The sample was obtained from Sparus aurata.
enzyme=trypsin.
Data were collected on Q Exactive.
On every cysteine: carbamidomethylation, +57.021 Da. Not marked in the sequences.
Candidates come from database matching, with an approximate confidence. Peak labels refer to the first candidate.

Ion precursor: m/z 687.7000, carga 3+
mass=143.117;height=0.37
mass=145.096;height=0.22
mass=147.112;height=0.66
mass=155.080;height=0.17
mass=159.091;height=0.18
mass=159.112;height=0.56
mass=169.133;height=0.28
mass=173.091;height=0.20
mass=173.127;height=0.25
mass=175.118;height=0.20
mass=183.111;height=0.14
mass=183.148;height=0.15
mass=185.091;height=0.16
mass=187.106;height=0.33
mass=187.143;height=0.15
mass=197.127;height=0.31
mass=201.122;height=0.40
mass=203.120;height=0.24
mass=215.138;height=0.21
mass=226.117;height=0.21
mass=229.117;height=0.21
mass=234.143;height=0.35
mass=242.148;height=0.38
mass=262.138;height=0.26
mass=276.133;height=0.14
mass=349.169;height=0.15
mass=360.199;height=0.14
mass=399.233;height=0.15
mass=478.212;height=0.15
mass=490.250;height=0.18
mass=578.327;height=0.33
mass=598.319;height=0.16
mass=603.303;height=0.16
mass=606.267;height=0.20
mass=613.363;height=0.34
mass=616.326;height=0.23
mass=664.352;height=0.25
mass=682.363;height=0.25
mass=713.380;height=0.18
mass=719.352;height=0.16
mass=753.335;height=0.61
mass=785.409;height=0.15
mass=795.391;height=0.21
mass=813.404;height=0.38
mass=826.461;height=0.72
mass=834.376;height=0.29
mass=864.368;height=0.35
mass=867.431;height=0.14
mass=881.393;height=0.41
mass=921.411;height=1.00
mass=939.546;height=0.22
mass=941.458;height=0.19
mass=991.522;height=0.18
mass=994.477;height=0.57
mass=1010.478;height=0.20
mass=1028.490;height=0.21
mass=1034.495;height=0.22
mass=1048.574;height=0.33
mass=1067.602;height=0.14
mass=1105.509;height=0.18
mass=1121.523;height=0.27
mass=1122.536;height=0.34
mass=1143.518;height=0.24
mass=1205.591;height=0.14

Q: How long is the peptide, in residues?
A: It has 18 residues.

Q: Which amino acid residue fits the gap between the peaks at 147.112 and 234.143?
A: The residue mass of serine (S) is 87.032, which matches the gap of 87.031.

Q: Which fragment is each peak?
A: {"147.112": "y1 +K", "234.143": "y2 +S", "349.169": "y3 +D", "478.212": "y4 +E", "606.267": "y5 +Q", "753.335": "y6 +F", "881.393": "y7 +Q", "994.477": "y8 +L", "1122.536": "y9 +Q", "173.091": "b2 +AT", "616.326": "b6", "713.380": "b7 +P", "826.461": "b8 +I", "939.546": "b9 +L", "1067.602": "b10 +Q", "864.368": "y7-NH3", "1105.509": "y9-NH3", "155.080": "b2-H2O", "242.148": "b5-H2O(2+)", "598.319": "b6-H2O", "145.096": "a2"}

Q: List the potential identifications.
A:
  ATSIKDPILQLQFQEDSK [very strong]